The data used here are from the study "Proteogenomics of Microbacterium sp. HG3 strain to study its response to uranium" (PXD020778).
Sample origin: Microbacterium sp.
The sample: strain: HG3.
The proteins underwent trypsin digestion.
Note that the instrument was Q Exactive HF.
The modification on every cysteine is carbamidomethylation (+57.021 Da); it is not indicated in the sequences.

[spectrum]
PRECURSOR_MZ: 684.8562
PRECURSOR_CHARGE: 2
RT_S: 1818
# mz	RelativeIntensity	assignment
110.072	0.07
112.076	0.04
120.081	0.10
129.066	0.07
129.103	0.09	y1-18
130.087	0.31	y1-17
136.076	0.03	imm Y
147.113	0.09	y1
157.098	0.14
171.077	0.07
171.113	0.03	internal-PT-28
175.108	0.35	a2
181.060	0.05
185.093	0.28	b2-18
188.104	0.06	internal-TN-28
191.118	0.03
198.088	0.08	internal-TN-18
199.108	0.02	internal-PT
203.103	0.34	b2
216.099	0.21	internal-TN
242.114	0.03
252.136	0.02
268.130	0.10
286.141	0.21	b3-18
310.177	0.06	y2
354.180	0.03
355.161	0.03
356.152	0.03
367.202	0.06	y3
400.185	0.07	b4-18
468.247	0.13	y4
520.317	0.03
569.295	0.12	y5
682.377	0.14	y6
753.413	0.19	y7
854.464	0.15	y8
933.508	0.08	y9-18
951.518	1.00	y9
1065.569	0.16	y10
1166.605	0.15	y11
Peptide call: TTTNPTALTTGYK - firm, 99%
Modifications: none
Error: +3.3 ppm
Matched intensity: 84%
Bonds covered: 11 of 12
Residues the ladder does not order: none